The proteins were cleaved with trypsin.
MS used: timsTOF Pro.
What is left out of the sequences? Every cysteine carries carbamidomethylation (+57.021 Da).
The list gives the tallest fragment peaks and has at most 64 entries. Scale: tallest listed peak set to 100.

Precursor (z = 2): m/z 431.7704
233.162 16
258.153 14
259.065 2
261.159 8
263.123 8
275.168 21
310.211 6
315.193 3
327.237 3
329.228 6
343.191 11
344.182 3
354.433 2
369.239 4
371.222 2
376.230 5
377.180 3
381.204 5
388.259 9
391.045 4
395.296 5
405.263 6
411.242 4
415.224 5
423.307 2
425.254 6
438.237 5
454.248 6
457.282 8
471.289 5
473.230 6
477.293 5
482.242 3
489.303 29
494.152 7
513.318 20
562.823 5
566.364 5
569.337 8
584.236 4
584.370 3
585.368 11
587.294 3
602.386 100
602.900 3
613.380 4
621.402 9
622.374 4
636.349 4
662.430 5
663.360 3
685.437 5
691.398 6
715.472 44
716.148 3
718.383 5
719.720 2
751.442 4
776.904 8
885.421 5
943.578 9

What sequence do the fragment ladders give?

The uncharged mass of the precursor at m/z 431.7704 (2+) is 861.526 Da.

Series: y; read from: C-terminus; start: water plus a proton (19.018):
y2 275.168: +256.150 = possibly K + Q
y3 388.259: +113.091 = L/I
y4 489.303: +101.044 = T
y5 602.386: +113.083 = L/I
y6 715.472: +113.086 = L/I
The whole peptide (MH+) lies 147.06 above the last y ion, matching F

Combined: FLLTL[256.150 Da]. These steps give only the mass of each gap. Mass does not tell L from I, so L stands for either.

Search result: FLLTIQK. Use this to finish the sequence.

The gap of 256.150 is QK, calculated 256.154.
Its calculated mass is 861.532 Da, and the precursor gives 861.526.

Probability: 99%
Ions assigned: 275.17 (y2 +QK), 388.26 (y3 +I), 489.30 (y4 +T), 602.39 (y5 +L), 715.47 (y6 +L), 261.16 (b2 +FL), 471.29 (y4-H2O), 584.37 (y5-H2O), 585.37 (y5-NH3), 457.28 (b4-H2O), 233.16 (a2)